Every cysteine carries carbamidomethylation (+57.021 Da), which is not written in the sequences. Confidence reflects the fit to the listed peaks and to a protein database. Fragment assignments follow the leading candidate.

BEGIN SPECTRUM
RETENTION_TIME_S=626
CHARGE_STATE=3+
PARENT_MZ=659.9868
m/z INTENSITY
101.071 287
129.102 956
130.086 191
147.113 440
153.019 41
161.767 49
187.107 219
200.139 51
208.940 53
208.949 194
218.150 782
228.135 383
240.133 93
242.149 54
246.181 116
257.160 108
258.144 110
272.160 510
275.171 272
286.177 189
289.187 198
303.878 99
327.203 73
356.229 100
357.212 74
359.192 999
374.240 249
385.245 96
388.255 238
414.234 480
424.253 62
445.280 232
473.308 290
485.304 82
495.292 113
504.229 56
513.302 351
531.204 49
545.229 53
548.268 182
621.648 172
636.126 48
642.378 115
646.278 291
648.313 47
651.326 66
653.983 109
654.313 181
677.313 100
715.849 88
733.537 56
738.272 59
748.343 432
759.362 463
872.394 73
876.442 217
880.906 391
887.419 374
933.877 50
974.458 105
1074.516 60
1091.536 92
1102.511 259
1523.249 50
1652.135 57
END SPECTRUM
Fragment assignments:
101.07  Imm-Q
129.10  y1-H2O
130.09  y1-NH3
147.11  y1
200.14  y2-H2O
218.15  y2
545.23  b5
548.27  y6
621.65  y18+++
646.28  b6
651.33  b12++
653.98  precursor-H2O+++
654.31  precursor-NH3+++
677.31  y7
715.85  b13++
748.34  y8
759.36  b7
872.39  b17-NH3++
876.44  y9
880.91  b17++
887.42  b8
974.46  b9
1074.52  a10
1091.54  y11
1102.51  b10
Putative IDs:
1) N[Deamidated]RDASTLQSQKAEGTGDAK, probability 0.95
Mass error: -0.7 ppm
Backbone bonds with an ion: 12 of 18
Stretches of unproven order: R2-S5, G14-D17

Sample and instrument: Taxonomy: Homo sapiens. Conditions of this sample: material: right atrium biopsy; clinical group: mitral valve regurgitation; fraction: 6. The enzyme used for digestion was trypsin. Recorded with HCD fragmentation (instrument: Q Exactive).